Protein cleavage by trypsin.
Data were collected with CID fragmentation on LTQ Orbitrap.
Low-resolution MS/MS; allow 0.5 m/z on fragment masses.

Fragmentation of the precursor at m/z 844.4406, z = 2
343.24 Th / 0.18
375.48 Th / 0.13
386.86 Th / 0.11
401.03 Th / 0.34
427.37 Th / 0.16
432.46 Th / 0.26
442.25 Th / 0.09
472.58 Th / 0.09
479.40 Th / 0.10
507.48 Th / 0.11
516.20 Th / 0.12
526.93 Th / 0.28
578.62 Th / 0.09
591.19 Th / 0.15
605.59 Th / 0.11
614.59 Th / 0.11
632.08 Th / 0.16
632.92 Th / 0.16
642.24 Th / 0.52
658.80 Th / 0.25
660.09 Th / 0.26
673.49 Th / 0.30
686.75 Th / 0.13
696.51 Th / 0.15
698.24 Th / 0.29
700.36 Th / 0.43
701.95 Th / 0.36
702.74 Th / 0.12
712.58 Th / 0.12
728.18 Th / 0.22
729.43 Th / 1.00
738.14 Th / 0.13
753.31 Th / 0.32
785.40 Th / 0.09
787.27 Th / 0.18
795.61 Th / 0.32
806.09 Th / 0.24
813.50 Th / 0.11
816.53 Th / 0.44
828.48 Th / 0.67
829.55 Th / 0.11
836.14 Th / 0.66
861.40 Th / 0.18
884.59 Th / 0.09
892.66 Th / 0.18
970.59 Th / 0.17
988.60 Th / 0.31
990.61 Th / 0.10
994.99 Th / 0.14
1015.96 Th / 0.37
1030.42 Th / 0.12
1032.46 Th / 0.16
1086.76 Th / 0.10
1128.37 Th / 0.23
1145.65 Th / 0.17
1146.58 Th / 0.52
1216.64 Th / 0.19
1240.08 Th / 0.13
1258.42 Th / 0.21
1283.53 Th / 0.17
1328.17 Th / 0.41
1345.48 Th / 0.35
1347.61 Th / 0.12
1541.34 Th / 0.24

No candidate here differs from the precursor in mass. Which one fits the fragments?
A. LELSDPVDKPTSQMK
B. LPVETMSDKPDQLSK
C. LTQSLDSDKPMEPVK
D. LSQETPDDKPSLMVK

C
b and y ions matched to peaks: 2 for A, 2 for B, 14 for C and 3 for D.

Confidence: confident, 99%
Identified fragments: 828.48 -> y7, 700.36 -> y6, 1345.48 -> y12 or b12, 988.60 -> b9, 673.49 -> y12++ or b12++, 1258.42 -> y11, 1216.64 -> b11, 343.24 -> y3 or b3, 970.59 -> b9-H2O, 1145.65 -> y10, 1030.42 -> y9, 829.55 -> y7 iso1, 472.58 -> y8++ or y4